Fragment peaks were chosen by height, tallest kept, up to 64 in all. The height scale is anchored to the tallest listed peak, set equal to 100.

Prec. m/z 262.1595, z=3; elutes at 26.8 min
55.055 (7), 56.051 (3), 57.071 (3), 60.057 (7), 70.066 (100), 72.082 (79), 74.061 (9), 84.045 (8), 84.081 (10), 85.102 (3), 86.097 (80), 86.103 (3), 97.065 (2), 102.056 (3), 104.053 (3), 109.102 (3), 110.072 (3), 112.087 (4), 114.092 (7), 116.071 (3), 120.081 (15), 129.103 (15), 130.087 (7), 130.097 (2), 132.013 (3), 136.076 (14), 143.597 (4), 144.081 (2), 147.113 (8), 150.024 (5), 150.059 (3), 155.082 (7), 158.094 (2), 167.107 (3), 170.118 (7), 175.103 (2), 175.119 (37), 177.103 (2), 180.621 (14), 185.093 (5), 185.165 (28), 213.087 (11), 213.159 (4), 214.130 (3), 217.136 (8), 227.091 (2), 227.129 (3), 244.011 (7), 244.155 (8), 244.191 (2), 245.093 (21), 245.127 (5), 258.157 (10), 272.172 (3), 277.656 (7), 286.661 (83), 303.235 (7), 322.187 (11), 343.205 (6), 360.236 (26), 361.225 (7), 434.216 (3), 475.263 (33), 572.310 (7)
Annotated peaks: 70.066 [imm(P)], 72.082 [imm(V)], 84.081 [imm(K-NH3)], 86.097 [imm(L/I)], 112.087 [imm(R-NH3)], 143.597 [y2-NH3++], 158.094 [y1-NH3+], 175.119 [y1+], 180.621 [y3++], 185.093 [internal-PD-CO], 185.165 [a2+], 213.087 [internal-PD], 213.159 [b2+], 277.656 [y5-H2O++], 286.661 [y5++], 343.205 [y6++], 360.236 [y3+], 475.263 [y4+], 572.310 [y5+]
Best hit: VLPDGKR (fairly confident)
Modified residues: none; Precursor error: -4.6 ppm; Share of listed intensity explained: 67%; Cleavages seen: 5 of 6; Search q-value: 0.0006; Protein: Angio-associated migratory cell protein (AAMP, Q13685); Location: 223-229; Protein's organism: Homo sapiens; Neutral mass: 783.457 Da; Residues the ladder does not order: G5-K6

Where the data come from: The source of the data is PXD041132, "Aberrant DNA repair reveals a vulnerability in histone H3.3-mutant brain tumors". The sample material stems from Homo sapiens. Total extracts run on SDS-PAGE; histone and SNAP-H3.3 bands excised, propionylated, trypsin digested, C8 StageTip cleaned; C18 nanoLC 50-min gradient, Q Exactive HF DDA top10. The digestion used trypsin. Fragment spectra were generated by HCD and measured on Q Exactive HF.